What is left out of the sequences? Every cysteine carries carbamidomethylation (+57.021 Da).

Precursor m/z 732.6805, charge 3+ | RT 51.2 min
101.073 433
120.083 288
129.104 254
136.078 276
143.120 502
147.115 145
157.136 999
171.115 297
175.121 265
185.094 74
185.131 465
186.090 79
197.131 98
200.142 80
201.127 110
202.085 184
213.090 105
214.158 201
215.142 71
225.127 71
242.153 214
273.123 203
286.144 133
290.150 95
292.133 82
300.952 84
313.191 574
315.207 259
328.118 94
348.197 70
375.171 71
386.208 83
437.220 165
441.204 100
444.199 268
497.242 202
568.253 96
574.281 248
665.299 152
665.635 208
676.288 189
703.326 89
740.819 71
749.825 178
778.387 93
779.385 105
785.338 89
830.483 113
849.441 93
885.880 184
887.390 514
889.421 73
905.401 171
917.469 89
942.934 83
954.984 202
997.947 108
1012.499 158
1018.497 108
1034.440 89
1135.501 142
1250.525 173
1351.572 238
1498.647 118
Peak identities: y1 +R = 175.121, y2 +D = 290.150, y3 +F = 437.220, y4 +H = 574.281, y5 +E = 703.326, y6 +W[+15.9949] = 905.401, y7 +E = 1034.440, y8 +T = 1135.501, y8^2 = 568.253, y9 +D = 1250.525, y10 +T = 1351.572, y10^2 = 676.288, y11 +F = 1498.647, y11^2 = 749.825, y12^2 +A = 785.338, y14^2 +SN = 885.880, b2 +AI = 185.131, b3 +Q = 313.191, y2-NH3 = 273.123, y6-H2O = 887.390, y6-H2O^2 = 444.199, y11-H2O^2 = 740.819, y16-NH3^2 = 997.947, a2 = 157.136, int NA = 186.090, int LS = 201.127, int SN = 202.085, int IQ-CO = 214.158, int IQ = 242.153, int LSNA = 386.208, Q immonium = 101.073, F immonium = 120.083
Candidate sequences:
1) AIQLSNAFTDTEW[+15.9949]EHFDR - very likely
Modifications: oxidation on W13
Theoretical neutral mass: 2194.9920 Da
Mass error: +12.6 ppm
Share of listed intensity explained: 62%
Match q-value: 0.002
From protein: 2,3-bisphosphoglycerate-independent phosphoglycerate mutase (gpmI, A0AAW9K1F3)
Species: Carnobacterium maltaromaticum
Precursor neutral mass: 2195.020 Da
Stretches of unproven order: A1-I2, S5-N6

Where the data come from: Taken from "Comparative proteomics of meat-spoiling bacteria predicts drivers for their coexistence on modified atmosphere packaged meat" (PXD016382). The sample: material: bacterial cells; medium: meat simulation medium; time: exponential growth phase. The proteins had been digested by trypsin. The instrument was Q Exactive HF-X, and the fragmentation method was HCD.